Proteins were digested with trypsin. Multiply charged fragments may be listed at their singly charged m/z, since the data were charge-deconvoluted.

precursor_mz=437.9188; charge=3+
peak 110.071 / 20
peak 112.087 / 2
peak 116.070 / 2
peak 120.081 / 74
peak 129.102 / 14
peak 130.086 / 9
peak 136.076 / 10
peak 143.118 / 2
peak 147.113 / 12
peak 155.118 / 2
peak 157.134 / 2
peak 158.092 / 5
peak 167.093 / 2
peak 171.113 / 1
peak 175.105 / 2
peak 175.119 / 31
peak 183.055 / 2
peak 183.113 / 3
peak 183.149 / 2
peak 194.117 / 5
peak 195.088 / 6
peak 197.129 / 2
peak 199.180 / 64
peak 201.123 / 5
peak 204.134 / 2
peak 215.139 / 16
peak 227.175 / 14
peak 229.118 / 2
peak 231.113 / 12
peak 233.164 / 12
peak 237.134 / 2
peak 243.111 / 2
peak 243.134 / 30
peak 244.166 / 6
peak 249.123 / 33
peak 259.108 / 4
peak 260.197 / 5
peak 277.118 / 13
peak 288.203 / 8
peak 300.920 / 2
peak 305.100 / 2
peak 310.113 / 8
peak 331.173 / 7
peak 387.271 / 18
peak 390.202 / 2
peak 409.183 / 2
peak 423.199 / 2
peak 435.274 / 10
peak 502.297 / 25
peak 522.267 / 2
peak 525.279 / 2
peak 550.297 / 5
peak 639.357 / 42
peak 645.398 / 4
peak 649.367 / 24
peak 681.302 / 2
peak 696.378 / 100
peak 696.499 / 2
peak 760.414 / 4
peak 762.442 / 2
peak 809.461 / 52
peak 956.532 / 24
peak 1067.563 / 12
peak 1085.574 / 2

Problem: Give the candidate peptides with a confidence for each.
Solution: ILEFLGHDVLR
ID confidence: 99%

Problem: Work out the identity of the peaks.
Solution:
mz,ion
110.071,immonium H
112.087,immonium R-NH3
120.081,immonium F
143.118,internal-LG-CO
158.092,y1-NH3
167.093,internal-GH-CO
171.113,internal-LG
175.119,y1
195.088,internal-GH
199.180,a2
215.139,internal-LE-CO
227.175,b2
243.134,internal-LE
249.123,internal-EF-CO
259.108,internal-EF-H2O
277.118,internal-EF
288.203,y2
310.113,internal-GHD
387.271,y3
390.202,internal-LEF
409.183,internal-GHDV
423.199,internal-LGHD
502.297,y4
639.357,y5
696.378,y6
809.461,y7
956.532,y8
1067.563,y9-H2O
1085.574,y9

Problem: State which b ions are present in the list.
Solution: b2.

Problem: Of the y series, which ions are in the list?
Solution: y1, y2, y3, y4, y5, y6, y7, y8 and y9.